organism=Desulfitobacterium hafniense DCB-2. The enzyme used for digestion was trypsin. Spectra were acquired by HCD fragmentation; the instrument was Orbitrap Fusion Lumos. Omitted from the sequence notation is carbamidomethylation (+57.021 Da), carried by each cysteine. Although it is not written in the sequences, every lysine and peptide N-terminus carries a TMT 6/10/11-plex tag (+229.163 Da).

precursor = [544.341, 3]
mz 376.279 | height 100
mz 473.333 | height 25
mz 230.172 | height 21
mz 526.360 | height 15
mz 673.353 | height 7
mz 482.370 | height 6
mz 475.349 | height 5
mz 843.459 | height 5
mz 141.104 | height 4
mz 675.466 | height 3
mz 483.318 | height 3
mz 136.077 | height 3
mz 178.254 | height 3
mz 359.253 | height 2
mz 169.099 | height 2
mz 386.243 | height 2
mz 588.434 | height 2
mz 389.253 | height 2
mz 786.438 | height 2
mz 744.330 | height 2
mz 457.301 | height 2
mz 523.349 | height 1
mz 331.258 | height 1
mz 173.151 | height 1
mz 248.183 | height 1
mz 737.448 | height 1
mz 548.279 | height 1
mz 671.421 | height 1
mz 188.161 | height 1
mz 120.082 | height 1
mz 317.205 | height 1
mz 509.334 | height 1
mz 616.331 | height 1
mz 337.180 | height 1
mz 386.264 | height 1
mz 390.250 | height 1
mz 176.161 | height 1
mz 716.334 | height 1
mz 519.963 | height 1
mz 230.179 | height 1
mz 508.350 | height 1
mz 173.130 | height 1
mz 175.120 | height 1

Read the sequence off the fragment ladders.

The precursor appears at m/z 544.341 with charge 3+; its neutral mass is 1630.001 Da.

Stepping through the y ions from the C-terminus, beginning from water plus a proton (19.018):
y1 376.279: +357.261 = K(+229.16)
y2 475.349: +99.070 = V
y3 588.434: +113.085 = L/I
y4 675.466: +87.032 = S
Between the last y ion and the whole peptide (MH+): 955.54 = an unassigned stretch

Series: b; read from: N-terminus; start: a proton (1.007):
b1 317.205: +316.198 = S with the terminal +229.16
b ion 616.331: +299.126 = an unassigned stretch
b ion 673.353: +57.022 = G
b ion 786.438: +113.085 = L/I
b ion 843.459: +57.021 = G

Given the precursor mass, the b ion at 843.459 and the y ion at 675.466 break bonds that are 113.09 apart: L/I

From these steps alone: S[299.126]GLGLSLVK. Read L as L or I.

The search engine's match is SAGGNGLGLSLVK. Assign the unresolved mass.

299.126 Da is AGGN, whose residues add up to 299.123.
Total: 1629.982 Da calculated, 1630.001 Da from the precursor.

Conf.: almost certain
Annotation: 376.279 [y1] | 475.349 [y2] | 588.434 [y3] | 675.466 [y4] | 508.350 [y8(2+)] | 317.205 [b1] | 616.331 [b5] | 673.353 [b6] | 786.438 [b7] | 843.459 [b8] | 359.253 [y1-17] | 386.264 [y5-17(2+)] | 230.172 [whole tag]